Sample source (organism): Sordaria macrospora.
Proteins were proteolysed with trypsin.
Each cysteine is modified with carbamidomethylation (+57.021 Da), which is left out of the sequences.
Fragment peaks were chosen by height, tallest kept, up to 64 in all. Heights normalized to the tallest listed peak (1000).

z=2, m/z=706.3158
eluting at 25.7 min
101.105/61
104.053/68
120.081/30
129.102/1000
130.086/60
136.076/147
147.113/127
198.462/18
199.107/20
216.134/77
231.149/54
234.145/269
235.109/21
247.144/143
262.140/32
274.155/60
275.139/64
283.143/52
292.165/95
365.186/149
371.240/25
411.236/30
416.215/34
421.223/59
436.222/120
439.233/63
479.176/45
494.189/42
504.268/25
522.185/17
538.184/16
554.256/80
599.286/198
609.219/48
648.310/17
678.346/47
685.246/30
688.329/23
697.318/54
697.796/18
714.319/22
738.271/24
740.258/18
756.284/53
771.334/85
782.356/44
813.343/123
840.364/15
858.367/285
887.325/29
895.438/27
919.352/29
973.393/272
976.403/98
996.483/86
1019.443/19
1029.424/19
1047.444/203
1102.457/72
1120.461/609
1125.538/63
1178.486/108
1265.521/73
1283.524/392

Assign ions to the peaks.
147.113,y1
234.145,y2
365.186,y3
436.222,y4
599.286,y5
714.319,y6
771.334,y7
858.367,y8
973.393,y9
1120.461,y10
1283.524,y11
292.165,b2
439.233,b3
554.256,b4
813.343,b7
976.403,b8
1047.444,b9
1178.486,b10
1265.521,b11
129.102,y1-H2O
130.086,y1-NH3
216.134,y2-H2O
840.364,y8-H2O
1102.457,y10-H2O
274.155,b2-H2O
275.139,b2-NH3
421.223,b3-H2O
1029.424,b9-H2O
101.105,a1
411.236,a3
1019.443,a9
697.796,parent-NH3^2+
235.109,internal-YA
104.053,immonium M
120.081,immonium F
136.076,immonium Y

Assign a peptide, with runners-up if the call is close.
KYFDSGDYAMSK
Assignment confidence: high, 99%
Probably mixed in: TGKETLYDLEDK (2+), giving y2 262.140, b4 416.215, y4 504.268, y6 782.356, y7 895.438, y8 996.483, y9 1125.538